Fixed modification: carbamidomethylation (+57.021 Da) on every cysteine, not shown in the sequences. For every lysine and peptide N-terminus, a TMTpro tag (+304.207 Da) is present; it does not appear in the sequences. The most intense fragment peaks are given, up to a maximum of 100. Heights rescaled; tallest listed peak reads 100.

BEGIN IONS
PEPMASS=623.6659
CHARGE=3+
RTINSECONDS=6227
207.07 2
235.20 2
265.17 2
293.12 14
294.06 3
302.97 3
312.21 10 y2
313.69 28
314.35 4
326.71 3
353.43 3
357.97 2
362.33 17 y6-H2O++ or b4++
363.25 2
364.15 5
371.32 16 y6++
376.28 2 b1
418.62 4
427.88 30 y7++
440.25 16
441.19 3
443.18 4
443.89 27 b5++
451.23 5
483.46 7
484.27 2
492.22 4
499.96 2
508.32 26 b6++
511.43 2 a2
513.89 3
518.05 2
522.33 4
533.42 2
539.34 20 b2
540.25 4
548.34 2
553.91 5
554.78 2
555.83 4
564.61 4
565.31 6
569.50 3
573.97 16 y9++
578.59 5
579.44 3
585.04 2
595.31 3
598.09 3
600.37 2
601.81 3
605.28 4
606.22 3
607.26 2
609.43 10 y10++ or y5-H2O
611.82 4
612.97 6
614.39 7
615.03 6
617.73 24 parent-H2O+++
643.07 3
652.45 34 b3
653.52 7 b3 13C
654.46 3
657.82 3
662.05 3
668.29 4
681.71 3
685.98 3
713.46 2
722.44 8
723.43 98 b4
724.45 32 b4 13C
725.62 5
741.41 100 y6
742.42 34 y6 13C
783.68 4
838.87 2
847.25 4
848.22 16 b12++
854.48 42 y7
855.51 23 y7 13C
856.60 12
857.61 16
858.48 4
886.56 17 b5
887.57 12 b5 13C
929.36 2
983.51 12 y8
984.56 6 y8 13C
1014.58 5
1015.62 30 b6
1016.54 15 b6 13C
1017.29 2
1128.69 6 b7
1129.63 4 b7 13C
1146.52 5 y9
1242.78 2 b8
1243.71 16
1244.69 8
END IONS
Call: AYIAYELNSVQ[Deamidated]HR
Conf.: about even
Alternatives: AYIAYELN[Deamidated]SVQHR (less likely)
Same sequence; the site is what is uncertain.
Protein match: Acetyl-CoA carboxylase 1 (ACACA, Q13085)
Taxon: Homo sapiens
Measured neutral mass: 1867.976 Da

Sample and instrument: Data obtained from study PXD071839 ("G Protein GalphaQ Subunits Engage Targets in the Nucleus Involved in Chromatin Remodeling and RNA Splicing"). Sample species: Homo sapiens. Biotin labeling (500 µM, 1 h), streptavidin pulldown, on-bead trypsin digestion, TMT10plex labeling, high-pH reversed-phase fractionation into 8 fractions; nano-LC C18 on Orbitrap Fusion with multinotch SPS-MS3; Proteome Discoverer 2.4. Sample details: strain: HEK293A; material: cells; extract: streptavidin pulldown of biotinylated proteins; multiplexed conditions: Galphaq(Q209L)-TurboID, Galphaq(wild type)-TurboID, TurboID-CaaX control. The digest was prepared with trypsin. Peptides were fragmented with CID and the spectra were recorded on Orbitrap Fusion. Fragment m/z values are accurate only to about 0.5.